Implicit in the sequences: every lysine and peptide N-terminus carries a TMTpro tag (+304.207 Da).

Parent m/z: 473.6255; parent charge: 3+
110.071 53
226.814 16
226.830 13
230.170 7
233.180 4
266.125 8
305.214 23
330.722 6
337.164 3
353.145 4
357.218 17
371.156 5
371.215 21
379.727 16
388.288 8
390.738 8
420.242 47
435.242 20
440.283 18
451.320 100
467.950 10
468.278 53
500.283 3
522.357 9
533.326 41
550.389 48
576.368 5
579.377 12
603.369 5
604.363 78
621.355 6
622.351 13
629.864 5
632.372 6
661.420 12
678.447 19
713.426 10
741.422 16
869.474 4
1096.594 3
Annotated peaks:
mz,ion
451.320,y(1) +K
550.389,y(2) +V
678.447,y(3) +Q
420.242,b(1) +N(+0.98)
533.326,b(2) +I
604.363,b(3) +A
741.422,b(4) +H
371.215,b(4)(2+)
869.474,b(5) +Q
435.242,b(5)(2+)
661.420,y(3)-17
576.368,a(3)
713.426,a(4)
467.950,precursor-17(3+)
266.125,internal HQ
337.164,internal AHQ
110.071,immonium H
305.214,tag ion
Candidates:
1. N(+0.98)IAHQVK 0.99
PTMs: deamidation on N1 | Formula: C51[13C]14H109N13[15N]4O17 | Share of listed intensity explained: 69% | Backbone bonds with an ion: 6 of 6 | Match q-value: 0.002 | Measured neutral mass: 1417.855 Da

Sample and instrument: Digested with trypsin. The instrument used was Orbitrap Fusion Lumos.